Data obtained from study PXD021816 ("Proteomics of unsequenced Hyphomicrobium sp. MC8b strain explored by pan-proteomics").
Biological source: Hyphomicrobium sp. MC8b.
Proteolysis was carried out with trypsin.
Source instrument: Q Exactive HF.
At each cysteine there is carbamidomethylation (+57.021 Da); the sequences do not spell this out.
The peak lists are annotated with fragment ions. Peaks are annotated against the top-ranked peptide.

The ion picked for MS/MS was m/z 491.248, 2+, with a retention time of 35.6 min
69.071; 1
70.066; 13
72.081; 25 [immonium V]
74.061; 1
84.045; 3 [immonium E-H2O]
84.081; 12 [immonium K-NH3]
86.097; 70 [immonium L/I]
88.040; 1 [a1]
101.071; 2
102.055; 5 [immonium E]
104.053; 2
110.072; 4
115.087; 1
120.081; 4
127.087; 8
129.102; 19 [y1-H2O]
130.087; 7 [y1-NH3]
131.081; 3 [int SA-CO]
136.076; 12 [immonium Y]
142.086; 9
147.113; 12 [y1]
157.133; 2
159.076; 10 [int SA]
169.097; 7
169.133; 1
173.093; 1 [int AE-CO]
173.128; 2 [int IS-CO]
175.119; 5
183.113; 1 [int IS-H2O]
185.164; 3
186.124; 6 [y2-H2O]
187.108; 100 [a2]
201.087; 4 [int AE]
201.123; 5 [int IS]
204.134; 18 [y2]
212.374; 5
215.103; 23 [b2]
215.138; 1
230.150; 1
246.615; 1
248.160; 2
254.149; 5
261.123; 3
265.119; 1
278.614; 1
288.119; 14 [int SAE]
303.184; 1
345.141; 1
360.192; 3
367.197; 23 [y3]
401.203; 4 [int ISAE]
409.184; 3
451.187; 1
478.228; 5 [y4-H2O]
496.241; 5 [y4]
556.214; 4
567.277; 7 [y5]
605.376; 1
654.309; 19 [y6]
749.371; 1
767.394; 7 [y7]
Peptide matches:
1. DVISAEYGK (confidence 99%)
PTMs: none; Elemental formula: C43H68N10O16; Observed mass: 980.481 Da